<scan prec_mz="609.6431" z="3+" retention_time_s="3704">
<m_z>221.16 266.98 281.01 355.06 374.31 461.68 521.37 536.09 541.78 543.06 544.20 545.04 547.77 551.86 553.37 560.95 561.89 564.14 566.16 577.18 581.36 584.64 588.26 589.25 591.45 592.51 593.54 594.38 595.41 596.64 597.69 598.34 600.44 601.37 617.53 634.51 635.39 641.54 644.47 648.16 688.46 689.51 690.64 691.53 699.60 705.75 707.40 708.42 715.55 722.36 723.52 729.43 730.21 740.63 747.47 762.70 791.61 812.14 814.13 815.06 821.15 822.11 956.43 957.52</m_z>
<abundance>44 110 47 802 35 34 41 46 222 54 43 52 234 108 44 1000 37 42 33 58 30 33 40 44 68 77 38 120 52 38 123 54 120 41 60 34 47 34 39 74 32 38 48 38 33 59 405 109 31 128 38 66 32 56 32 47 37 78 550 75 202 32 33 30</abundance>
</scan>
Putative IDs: {"VSPFYIPTSISNM[Oxidation]AAGR": "very strong"}
Mods: oxidation on M13 | Elemental formula: C81H127N21O25S | Calculated monoisotopic mass: 1825.9033 Da | Mass error: +2.3 ppm | Share of listed intensity explained: 35% | From protein: 3-oxoacyl-[acyl-carrier-protein] synthase 2 (SAMN02745229_03178, A0A1M6BL05) | Residues: 146-162 | Organism: Butyrivibrio fibrisolvens | Precursor neutral mass: 1825.907 Da | Residues the ladder does not order: V1-S2, P3-Y5, P7-I10, A14-R17
Assigned peaks: [(560.95, "y11²⁺"), (707.40, "b6"), (821.15, "y15²⁺"), (722.36, "y7"), (594.38, "b5"), (708.42, "b6 M+1"), (551.86, "y11-H2O²⁺"), (595.41, "b5 M+1"), (635.39, "y6"), (521.37, "y5"), (723.52, "y7 M+1"), (374.31, "y4")]

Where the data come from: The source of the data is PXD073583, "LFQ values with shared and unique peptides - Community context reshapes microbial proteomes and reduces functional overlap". Sample conditions: medium: YCFA medium. Protein digestion was performed with trypsin. Frag. method: CID. Expect fragment mass errors of up to 0.5 m/z.